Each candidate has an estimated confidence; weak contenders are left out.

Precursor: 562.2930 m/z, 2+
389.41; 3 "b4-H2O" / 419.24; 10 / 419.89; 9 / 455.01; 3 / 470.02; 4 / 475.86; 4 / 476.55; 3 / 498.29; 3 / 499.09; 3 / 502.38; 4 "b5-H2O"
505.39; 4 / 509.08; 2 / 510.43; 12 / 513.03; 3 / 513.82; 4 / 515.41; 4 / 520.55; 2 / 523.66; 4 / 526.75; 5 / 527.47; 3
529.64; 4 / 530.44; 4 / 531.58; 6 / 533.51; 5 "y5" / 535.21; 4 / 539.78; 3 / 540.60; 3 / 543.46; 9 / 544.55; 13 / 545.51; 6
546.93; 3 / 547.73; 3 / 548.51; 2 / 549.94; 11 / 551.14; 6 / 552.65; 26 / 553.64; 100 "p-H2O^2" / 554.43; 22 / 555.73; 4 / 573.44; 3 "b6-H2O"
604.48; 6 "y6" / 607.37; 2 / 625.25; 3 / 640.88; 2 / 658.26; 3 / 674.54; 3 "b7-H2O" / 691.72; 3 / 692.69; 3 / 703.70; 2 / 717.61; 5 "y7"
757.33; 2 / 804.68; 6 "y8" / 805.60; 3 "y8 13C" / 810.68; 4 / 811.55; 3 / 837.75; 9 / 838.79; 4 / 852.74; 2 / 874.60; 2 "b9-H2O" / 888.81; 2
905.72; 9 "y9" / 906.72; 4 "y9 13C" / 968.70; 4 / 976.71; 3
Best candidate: AM[Oxidation]TSLATTVGR
Confidence: very high, 99%
Modified residues: oxidation on M2
Elemental formula: C45H82N14O17S
Share of listed intensity explained: 36%
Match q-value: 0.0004

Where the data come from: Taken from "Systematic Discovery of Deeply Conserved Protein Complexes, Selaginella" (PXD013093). The biological source of the sample is Selaginella moellendorffii. Sample conditions: run type: fraction series; material: green tissue; extract: native protein extract, size exclusion chromatography; fraction: SEC fraction 06. The sample was digested using trypsin. MS used: Orbitrap Fusion Lumos. MS2 resolution: low (0.5 m/z tolerance).